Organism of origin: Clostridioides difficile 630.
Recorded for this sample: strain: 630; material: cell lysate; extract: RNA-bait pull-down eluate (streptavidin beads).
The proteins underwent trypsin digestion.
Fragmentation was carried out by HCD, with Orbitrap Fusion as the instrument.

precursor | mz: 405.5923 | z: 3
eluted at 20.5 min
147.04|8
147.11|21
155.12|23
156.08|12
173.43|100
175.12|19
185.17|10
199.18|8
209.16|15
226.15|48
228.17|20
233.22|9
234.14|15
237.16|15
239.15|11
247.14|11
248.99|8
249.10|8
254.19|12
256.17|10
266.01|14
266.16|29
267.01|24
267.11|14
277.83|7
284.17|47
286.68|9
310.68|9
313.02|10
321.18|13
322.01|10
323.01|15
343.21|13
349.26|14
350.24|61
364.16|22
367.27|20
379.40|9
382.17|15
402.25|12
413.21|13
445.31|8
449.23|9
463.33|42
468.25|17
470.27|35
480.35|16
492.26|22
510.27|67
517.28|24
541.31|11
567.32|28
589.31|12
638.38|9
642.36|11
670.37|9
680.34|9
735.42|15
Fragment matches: 147.11 = y1 +K | 284.17 = y2 +H | 413.21 = y3 +E | 510.27 = y4 +P | 735.42 = y6 +PK | 155.12 = b1 +[Delta:H(2)C(2)]-K | 254.19 = b2 +V | 367.27 = b3 +L | 480.35 = b4 +L | 266.16 = y2-H2O | 492.26 = y4-H2O | 310.68 = y5-H2O++ | 237.16 = b2-NH3 | 349.26 = b3-H2O | 350.24 = b3-NH3 | 463.33 = b4-NH3 | 364.16 = int PEH | 589.31 = int PKPEH
Likeliest peptide: [Delta:H(2)C(2)]-KVLLPKPEHK 90%
Modifications: an acetaldehyde adduct on the N-terminus; Error: +0.3 ppm; Cleavages seen: 8 of 9